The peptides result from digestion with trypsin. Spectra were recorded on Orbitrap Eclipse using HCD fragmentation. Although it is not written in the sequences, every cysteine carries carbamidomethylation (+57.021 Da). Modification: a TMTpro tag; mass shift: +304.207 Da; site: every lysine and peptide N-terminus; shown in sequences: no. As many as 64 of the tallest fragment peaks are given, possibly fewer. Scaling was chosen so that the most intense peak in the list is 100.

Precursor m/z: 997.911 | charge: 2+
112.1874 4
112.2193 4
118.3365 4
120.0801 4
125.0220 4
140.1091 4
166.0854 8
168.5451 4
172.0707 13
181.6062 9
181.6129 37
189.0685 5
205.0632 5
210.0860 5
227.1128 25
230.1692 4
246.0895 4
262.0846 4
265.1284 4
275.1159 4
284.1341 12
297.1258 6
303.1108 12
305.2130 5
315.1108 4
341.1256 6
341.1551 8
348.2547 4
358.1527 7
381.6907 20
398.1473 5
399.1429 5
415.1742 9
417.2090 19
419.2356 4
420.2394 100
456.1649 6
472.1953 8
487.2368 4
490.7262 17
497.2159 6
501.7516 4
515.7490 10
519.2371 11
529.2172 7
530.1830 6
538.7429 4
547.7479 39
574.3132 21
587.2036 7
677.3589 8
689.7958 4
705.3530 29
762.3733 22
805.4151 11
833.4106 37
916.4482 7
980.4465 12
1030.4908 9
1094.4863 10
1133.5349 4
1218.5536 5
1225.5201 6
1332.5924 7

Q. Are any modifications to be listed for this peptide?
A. Yes (oxidation on M7).

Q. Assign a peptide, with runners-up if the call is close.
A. DPGMGAM(+15.99)GGMGGGMGGGMF (very strong, 99%)

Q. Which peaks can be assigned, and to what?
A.
- b1+, 420.2394
- b6+, 833.4106
- b4+, 705.3530
- b5+, 762.3733
- b3+, 574.3132
- internal-GGG, 172.0707
- internal-GGMG, 303.1108
- b7+, 980.4465
- a6+, 805.4151
- b9+, 1094.4863
- b9-CH4SO+, 1030.4908
- y1+, 166.0854
- a4+, 677.3589
- b7-CH4SO+, 916.4482
- b13-CH4SO+, 1332.5924
- b10+, 1225.5201
- y2+, 297.1258
- intact tag, 305.2130
- b11-CH4SO+, 1218.5536
- internal-M(+15.99)GG, 262.0846
- internal-GMG, 246.0895
- imm(F), 120.0801

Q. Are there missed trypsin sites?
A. Count: 0.

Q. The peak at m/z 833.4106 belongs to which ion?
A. Assignment for m/z 833.4106: b6+, i.e. the first 6 residues (DPGMGA), charge 1+.

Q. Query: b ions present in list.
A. b1, b3, b4, b5, b6, b7, b9 and b10.

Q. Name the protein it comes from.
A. 60 kDa heat shock protein, mitochondrial (HSPD1, P10809), residues 555 to 573.